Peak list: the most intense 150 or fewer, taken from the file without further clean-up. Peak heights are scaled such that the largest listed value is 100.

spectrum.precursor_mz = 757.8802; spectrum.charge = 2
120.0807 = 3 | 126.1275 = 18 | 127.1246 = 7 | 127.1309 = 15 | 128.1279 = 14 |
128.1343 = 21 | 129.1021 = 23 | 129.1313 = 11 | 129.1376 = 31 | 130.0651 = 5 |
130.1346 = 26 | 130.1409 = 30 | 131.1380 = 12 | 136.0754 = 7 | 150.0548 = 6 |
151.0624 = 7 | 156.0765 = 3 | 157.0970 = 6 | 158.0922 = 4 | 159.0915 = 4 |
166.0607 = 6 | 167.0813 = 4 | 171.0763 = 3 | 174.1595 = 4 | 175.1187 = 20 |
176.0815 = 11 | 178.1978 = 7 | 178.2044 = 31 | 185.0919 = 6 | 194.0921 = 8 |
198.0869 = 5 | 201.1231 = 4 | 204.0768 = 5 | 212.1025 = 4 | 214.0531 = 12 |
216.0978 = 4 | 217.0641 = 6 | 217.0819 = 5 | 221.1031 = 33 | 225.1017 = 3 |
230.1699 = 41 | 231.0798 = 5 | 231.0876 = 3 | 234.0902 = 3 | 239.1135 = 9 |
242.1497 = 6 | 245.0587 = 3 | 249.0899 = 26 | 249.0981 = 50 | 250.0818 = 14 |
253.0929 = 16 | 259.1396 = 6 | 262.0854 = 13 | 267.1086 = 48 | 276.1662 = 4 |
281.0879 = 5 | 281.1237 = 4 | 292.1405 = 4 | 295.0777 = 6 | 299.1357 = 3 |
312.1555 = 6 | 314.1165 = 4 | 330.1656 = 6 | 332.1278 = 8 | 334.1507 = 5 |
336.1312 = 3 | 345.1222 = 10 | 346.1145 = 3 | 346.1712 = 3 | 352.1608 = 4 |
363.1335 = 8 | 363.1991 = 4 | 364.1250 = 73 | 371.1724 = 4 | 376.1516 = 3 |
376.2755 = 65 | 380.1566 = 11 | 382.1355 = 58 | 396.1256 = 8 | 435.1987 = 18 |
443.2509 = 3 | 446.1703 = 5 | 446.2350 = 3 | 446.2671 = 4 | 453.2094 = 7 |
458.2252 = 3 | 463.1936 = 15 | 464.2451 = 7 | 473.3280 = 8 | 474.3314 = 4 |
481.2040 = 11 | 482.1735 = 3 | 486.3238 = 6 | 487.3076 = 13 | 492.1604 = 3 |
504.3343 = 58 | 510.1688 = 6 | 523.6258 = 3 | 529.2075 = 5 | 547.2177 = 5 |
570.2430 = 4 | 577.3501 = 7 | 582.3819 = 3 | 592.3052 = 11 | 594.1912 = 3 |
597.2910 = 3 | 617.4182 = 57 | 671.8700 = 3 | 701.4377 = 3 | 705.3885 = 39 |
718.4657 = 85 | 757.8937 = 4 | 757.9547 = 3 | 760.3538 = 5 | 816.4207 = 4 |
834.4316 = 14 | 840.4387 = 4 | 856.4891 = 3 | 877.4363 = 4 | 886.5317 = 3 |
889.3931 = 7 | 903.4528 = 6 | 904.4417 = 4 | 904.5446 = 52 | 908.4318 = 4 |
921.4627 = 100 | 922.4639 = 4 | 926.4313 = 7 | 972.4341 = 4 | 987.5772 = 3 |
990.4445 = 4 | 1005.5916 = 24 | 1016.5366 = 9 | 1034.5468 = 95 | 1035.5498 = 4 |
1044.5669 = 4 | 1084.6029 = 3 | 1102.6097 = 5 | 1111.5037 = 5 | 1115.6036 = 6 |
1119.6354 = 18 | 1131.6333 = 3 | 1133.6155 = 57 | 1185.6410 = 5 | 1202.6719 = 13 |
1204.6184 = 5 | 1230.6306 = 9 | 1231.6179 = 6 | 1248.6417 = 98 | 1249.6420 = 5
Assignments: 175.1187: y1, 276.1662: y2, 363.1991: y3, 464.2451: y4, 592.3052: y5, 705.3885: y6, 834.4316: y7, 921.4627: y8, 1034.5468: y9, 1133.6155: y10, 1248.6417: y11, 267.1086: b2, 382.1355: b3, 481.2040: b4, 158.0922: y1-NH3, 259.1396: y2-NH3, 346.1712: y3-NH3, 446.2350: y4-H2O, 816.4207: y7-H2O, 903.4528: y8-H2O, 904.4417: y8-NH3, 1016.5366: y9-H2O, 1115.6036: y10-H2O, 1230.6306: y11-H2O, 1231.6179: y11-NH3, 249.0981: b2-H2O, 364.1250: b3-H2O, 463.1936: b4-H2O, 239.1135: a2, 453.2094: a4, 201.1231: internal-LS, 217.0819: internal-SE, 242.1497: internal-LQ, 253.0929: internal-HD, 312.1555: internal-LSE-H2O, 330.1656: internal-LSE, 352.1608: internal-HDV, 443.2509: internal-LSEL, 458.2252: internal-SELQ, 126.1275: reporter, 127.1246: reporter, 127.1309: reporter, 128.1279: reporter, 128.1343: reporter, 129.1313: reporter, 129.1376: reporter, 130.1346: reporter, 130.1409: reporter, 131.1380: reporter, 922.4639: y8 M+1, 1035.5498: y9 M+1, 1249.6420: y11 M+1
What it could be:
  EHDVLSELQTSTR	0.90
Precursor mass error: +5.7 ppm | Cleavages seen: 11 of 12 | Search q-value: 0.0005 | From protein: Protein mono-ADP-ribosyltransferase PARP9 (Parp9, Q8CAS9) | Species: Mus musculus | Precursor neutral mass: 1513.746 Da

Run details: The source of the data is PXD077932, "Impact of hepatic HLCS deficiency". Sample from Mus musculus. The sample: run type: fraction series; material: liver; genotype: Hlcs floxed; time: 24 h fasted; tmt mix: eGFP-injected control and iCre-injected Hlcs liver knockout; fraction: 14. Digestion of the proteins employed trypsin. For these measurements the instrument was Orbitrap Fusion Lumos and fragmentation was done by HCD.